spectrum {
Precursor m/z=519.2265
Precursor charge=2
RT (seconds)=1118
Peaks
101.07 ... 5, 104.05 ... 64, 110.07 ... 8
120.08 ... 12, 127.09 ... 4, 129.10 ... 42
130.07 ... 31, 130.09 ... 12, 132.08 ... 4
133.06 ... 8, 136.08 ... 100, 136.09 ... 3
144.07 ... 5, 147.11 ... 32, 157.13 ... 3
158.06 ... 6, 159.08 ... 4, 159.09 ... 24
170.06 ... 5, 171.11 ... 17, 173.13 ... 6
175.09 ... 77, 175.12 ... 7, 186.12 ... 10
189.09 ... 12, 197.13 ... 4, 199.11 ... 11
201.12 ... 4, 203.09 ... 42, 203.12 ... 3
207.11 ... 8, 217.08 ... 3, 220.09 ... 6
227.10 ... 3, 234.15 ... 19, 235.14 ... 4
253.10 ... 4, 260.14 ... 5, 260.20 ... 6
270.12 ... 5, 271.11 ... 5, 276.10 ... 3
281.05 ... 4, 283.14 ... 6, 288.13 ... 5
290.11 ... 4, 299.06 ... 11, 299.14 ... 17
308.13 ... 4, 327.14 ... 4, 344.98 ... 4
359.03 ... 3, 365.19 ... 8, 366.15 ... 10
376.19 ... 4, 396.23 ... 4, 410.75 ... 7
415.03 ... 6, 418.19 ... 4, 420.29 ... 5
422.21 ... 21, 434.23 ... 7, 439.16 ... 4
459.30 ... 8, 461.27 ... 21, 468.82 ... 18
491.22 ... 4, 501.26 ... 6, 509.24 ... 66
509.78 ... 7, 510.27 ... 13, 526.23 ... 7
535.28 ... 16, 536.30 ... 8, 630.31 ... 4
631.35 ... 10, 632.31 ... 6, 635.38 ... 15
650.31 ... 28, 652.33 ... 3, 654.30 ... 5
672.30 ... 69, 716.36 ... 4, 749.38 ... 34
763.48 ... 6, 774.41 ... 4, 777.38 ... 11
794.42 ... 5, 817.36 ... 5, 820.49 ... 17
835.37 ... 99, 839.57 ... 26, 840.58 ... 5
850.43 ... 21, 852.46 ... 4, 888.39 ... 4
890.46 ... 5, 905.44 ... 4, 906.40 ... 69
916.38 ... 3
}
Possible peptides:
#1 MAYYSGMSK, almost certain, 99%
Taxon: Cellulophaga lytica | Observed mass: 1036.438 Da | Order taken from the database: none
Annotated peaks: 136.08 = Y immonium | 835.37 = y7 | 175.09 = a2 | 906.40 = y8 | 672.30 = y6 | 509.24 = y5 | 104.05 = M immonium | 129.10 = y1-H2O | 203.09 = b2 | 147.11 = y1 | 422.21 = y4 | 234.15 = y2 | 299.14 = int YY-CO | 130.09 = y1-NH3 | 366.15 = b3 | 365.19 = y3 | 817.36 = y7-H2O | 654.30 = y6-H2O | 327.14 = int YY | 439.16 = int YSGM | 290.11 = int YSG-H2O | 308.13 = int YSG | 491.22 = y5-H2O | 888.39 = y8-H2O | 418.19 = y7(2+) | 276.10 = int SGM
Probably mixed in: DTGKVEFIK (2+), giving 217.08 = b2 | 260.20 = y2 | 630.31 = b6 | 635.38 = y5 | 763.48 = y6 | 777.38 = b7 | 820.49 = y7 | 890.46 = b8

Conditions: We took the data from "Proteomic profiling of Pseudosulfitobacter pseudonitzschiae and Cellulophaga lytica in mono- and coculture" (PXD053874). The study covers Cellulophaga lytica and Pseudosulfitobacter pseudonitzschiae. The proteins underwent trypsin digestion. MS instrument: Orbitrap Exploris 480 | fragmentation: HCD.